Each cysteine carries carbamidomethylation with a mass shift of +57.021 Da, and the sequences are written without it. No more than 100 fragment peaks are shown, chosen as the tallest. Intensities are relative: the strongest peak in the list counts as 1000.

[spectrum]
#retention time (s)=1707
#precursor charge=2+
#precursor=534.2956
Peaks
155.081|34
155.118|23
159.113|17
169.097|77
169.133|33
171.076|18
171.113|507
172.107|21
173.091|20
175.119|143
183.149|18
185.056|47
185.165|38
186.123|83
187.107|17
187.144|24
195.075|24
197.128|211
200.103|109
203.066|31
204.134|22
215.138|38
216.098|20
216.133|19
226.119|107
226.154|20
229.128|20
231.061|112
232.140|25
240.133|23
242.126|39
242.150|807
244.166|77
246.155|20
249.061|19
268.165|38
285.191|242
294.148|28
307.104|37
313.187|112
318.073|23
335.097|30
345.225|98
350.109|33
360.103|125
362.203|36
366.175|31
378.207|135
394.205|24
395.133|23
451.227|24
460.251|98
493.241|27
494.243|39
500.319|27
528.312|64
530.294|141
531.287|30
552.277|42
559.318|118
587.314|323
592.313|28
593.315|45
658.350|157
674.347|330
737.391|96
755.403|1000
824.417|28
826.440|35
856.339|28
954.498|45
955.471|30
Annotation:
  204.134 y2
  362.203 y4
  530.294 y6
  587.314 y7
  658.350 y8
  755.403 y9
  378.207 y9++
  826.440 y10
  954.498 y12
  171.113 b2
  242.150 b3
  313.187 b4
  186.123 y2-H2O
  187.107 y2-NH3
  737.391 y9-H2O
  285.191 a4
  155.081 internal-GP
  169.097 internal-AP
  200.103 internal-GAA
  216.098 internal-GTG
  226.119 internal-PAG
  240.133 internal-AAP
  394.205 internal-PAGPA
  451.227 internal-PAGPAG
Assignment: LGAAPAGPAGTGK, 99%
Error: -0.4 ppm | Intensity explained: 63% | Cleavages seen: 9 of 12 | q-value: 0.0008 | Precursor neutral mass: 1066.577 Da | Order taken from the database: P8-A9, G10-T11, G12-K13

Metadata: The protein sample was treated with trypsin for digestion. MS/MS acquired on Q Exactive.